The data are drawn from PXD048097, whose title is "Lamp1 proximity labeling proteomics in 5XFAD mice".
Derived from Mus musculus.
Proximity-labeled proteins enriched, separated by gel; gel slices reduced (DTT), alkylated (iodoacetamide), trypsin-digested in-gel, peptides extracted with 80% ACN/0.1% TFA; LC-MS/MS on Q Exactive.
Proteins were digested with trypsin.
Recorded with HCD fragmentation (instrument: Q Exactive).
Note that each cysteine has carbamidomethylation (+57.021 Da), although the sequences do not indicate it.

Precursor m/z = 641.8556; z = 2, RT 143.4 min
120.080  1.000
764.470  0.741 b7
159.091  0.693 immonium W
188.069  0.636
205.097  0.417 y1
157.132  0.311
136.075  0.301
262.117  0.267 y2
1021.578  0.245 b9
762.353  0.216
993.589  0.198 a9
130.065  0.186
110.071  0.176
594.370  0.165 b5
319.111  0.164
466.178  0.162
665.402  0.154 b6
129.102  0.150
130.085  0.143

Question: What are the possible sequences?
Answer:
* RIPVQAVWAGW (confidence 0.99)

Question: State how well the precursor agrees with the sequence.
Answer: That is an error of -1.2 ppm, since the calculated m/z is 641.8564.

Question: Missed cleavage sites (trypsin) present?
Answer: 1 found, after R1.